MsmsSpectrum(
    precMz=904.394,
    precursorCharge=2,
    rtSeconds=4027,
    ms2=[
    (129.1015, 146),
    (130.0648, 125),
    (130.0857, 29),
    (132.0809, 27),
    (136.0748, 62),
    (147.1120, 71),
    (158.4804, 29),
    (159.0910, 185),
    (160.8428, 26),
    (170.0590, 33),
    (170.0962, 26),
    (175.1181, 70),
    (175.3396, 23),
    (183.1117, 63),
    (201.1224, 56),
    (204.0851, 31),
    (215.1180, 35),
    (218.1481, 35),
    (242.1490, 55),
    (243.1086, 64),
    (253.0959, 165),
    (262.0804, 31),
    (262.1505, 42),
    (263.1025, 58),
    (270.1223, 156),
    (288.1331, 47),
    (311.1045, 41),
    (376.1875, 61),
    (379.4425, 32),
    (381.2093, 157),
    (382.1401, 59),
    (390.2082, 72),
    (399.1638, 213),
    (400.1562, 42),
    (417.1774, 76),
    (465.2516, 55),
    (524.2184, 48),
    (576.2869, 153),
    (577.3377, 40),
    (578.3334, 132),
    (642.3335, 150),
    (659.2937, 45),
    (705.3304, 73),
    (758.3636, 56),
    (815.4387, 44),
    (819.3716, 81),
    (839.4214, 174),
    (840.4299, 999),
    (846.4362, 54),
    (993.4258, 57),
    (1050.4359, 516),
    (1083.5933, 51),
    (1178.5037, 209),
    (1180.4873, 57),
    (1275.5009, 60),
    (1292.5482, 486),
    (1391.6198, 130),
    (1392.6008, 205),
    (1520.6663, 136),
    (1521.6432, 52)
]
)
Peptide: WTEVNQGC[Propionamide]NEWQSR - highly likely, 90%
Intensity explained: 43%
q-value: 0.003
Source protein: Dystrophin, isoforms A/C/F/G/H,Dystrophin-related protein 2,Utrophin,Dystrophin,Dystrophin, isoform E,Dystrophin, isoform B,Dystrophin, isoform D (MEDL_12106, A0A8S3QP07)
Protein positions: 200-213
Protein's organism: Mytilus edulis
Order not shown by the fragments: W1-T2
Peak annotations: 1050.4359 -> y8, 1292.5482 -> y10, 399.1638 -> b3-H2O, 1178.5037 -> y9, 159.0910 -> W immonium, 270.1223 -> b2-H2O, 576.2869 -> y4, 1520.6663 -> y12, 1391.6198 -> y11, 819.3716 -> y6, 417.1774 -> b3, 705.3304 -> y5, 390.2082 -> y3, 175.1181 -> y1, 243.1086 -> NQ internal, 1275.5009 -> y10-NH3, 993.4258 -> y7, 288.1331 -> b2, 262.1505 -> y2

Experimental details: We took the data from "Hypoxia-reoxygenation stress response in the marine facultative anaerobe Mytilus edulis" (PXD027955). In terms of species, the sample is from Mytilus edulis. The proteins had been digested by trypsin. Instrument = Q Exactive.